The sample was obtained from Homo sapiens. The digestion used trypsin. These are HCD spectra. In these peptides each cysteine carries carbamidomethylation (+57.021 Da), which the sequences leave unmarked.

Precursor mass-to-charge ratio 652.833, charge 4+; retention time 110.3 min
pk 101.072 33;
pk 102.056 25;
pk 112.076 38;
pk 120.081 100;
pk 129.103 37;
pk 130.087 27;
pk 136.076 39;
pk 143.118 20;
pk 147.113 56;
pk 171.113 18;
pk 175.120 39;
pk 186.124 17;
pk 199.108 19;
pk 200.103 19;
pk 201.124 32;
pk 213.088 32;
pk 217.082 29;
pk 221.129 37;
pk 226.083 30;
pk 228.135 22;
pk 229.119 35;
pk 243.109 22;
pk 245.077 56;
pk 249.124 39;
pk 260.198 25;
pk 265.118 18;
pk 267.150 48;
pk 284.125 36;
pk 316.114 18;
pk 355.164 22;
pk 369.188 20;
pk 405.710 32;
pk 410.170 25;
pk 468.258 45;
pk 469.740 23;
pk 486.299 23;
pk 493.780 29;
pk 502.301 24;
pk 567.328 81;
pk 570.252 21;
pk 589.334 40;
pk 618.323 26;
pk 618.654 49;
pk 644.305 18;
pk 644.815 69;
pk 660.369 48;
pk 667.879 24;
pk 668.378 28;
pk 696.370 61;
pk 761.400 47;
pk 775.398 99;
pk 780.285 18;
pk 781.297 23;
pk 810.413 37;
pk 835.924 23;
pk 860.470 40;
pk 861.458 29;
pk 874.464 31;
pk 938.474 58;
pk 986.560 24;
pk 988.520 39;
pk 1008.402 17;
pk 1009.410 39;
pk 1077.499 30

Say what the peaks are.
775.398 is y(8) | 567.328 is b(5) | 696.370 is b(6) | 938.474 is b(8) | 147.113 is y(1) | 660.369 is y(7) | 468.258 is b(4) | 589.334 is y(6) | 129.103 is y(1)-H2O | 810.413 is b(7) | 284.125 is internal PDA | 101.072 is Q immonium | 201.124 is y(2)-NH3 | 405.710 is b(7) 2+ | 874.464 is y(9) | 668.378 is a(6) | 130.087 is y(1)-NH3 | 102.056 is E immonium | 502.301 is y(5) | 469.740 is b(8) 2+ | 835.924 is y(17) 2+ | 355.164 is internal PDAA | 570.252 is internal PDAASQ | 369.188 is b(3)

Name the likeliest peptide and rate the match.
{"RPDVVENQPDAASQLNVDASGNLAK": "firm, 99%"}

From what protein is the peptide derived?
Methionine adenosyltransferase 2 subunit beta (MAT2B, Q9NZL9), residues 98 to 122.

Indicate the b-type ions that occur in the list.
b3, b4, b5, b6, b7 and b8.

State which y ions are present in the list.
y1, y5, y6, y7, y8, y9 and y17.

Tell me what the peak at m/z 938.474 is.
Ion: b(8). m/z: 938.474. Corresponds to the first 8 residues (RPDVVENQ), charge 1+.